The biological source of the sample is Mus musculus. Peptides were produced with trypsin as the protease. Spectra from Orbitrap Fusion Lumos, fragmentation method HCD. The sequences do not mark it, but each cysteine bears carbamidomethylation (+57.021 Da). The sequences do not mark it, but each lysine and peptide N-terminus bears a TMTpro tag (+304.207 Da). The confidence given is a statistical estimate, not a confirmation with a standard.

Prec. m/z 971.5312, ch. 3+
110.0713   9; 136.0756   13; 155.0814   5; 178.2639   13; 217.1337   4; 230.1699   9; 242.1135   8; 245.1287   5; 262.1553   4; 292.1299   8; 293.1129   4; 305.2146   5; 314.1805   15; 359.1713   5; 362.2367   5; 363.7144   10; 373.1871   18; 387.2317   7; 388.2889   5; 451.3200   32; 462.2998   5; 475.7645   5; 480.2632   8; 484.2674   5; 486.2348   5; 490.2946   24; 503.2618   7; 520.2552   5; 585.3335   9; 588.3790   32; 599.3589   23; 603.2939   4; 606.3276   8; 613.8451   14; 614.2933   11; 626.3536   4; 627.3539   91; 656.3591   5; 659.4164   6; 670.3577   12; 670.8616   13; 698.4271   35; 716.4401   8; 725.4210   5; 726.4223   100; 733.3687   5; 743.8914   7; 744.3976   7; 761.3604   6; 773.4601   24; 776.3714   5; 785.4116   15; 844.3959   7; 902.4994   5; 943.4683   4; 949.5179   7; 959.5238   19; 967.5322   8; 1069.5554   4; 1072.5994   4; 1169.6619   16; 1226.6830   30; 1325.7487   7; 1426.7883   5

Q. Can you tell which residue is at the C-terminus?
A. Lysine (K).

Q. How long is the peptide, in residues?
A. 23 residues long.

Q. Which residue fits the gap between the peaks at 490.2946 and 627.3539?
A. The peaks are 137.0593 apart, matching histidine (H) with residue mass 137.0589.

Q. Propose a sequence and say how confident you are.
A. GQHVPGSPFQFTVGPLGEGGAHK (0.99)

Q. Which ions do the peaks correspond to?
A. 726.4223 = b4 | 627.3539 = b3 | 698.4271 = y4-18 | 588.3790 = y2 | 451.3200 = y1 | 1226.6830 = y10 | 773.4601 = y5 | 490.2946 = b2 | 599.3589 = a3 | 959.5238 = y7 | 373.1871 = internal-PFQ | 1169.6619 = y9 | 314.1805 = b3^2 | 785.4116 = b12-18^2 | 613.8451 = y10^2 | 670.8616 = b10^2 M+1 | 670.3577 = b10^2 | 614.2933 = internal-PGSPFQ | 363.7144 = b4^2 | 585.3335 = y9^2 | 110.0713 = imm(H) | 480.2632 = y7^2 | 606.3276 = b9^2 | 967.5322 = b7 | 242.1135 = internal-PGS | 716.4401 = y4 | 949.5179 = b7-18 | 387.2317 = y5^2 | 744.3976 = b11^2 M+1 | 743.8914 = b11^2 | 1325.7487 = y11 | 659.4164 = y3 | 245.1287 = internal-PF | 462.2998 = a2 | 305.2146 = cleaved tag | 486.2348 = internal-PGSPF | 902.4994 = y6 | 1426.7883 = y12 | 484.2674 = b7^2 | 362.2367 = b1 | 155.0814 = internal-PG | 520.2552 = internal-PFQF | 217.1337 = internal-PF-28 | 1072.5994 = y8

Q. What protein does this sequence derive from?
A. Filamin-A (Flna, Q8BTM8), residues 2218 to 2240; the same sequence is also encoded elsewhere (other genes: 1).

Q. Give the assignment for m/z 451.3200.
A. m/z 451.3200 is labelled y1, which refers to the last residue (K), charge 1+.

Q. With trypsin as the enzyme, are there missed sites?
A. Count: 0.

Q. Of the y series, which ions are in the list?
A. y1, y2, y3, y4, y5, y6, y7, y8, y9, y10, y11 and y12.